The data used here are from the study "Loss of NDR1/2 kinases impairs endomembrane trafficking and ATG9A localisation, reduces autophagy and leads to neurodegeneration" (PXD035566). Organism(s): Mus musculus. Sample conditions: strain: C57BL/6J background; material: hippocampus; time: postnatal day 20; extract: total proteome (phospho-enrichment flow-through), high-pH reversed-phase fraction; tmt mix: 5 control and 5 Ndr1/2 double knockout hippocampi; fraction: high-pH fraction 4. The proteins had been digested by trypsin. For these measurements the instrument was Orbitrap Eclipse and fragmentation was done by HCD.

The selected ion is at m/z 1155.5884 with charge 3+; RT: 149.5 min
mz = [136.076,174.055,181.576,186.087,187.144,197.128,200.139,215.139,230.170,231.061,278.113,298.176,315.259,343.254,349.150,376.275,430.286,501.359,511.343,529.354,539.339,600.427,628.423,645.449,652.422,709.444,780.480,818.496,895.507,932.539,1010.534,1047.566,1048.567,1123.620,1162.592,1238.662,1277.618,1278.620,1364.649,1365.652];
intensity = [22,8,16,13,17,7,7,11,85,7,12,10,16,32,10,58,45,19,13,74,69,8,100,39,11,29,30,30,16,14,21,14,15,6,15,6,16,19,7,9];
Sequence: (tmt)-ISVVW(kyn)NDDDSSTLTIYNANIDDAGIYK(tmt), strong
Mods: a TMT 6/10/11-plex tag on the N-terminus, oxidation to kynurenine on W5 and a TMT 6/10/11-plex tag on K27
Elemental formula: C147[13C]8H240N34[15N]2O53
Calculated mass: 3463.7401 Da
Error: +1.0 ppm
Source protein: Neural cell adhesion molecule 1 (Ncam1, P13595)
Residues: 69-95
Residues the ladder does not order: S11-N19
Explained peaks: 376.28 [y1], 539.34 [y2], 652.42 [y3], 709.44 [y4], 780.48 [y5], 895.51 [y6], 1010.53 [y7], 1123.62 [y8], 343.25 [b1], 430.29 [b2], 529.35 [b3], 628.42 [b4], 818.50 [b5], 932.54 [b6], 1047.57 [b7], 1162.59 [b8], 1277.62 [b9], 1364.65 [b10], 511.34 [b3-H2O], 315.26 [a1], 501.36 [a3], 600.43 [a4], 186.09 [int. NA], 187.14 [int. TL-CO], 197.13 [int. TL-H2O], 215.14 [int. TL], 231.06 [int. DD], 278.11 [int. YN], 349.15 [int. YNA], 136.08 [imm Y], 230.17 [cleaved tag], 1048.57 [b7 iso1], 1278.62 [b9 iso1], 1365.65 [b10 iso1]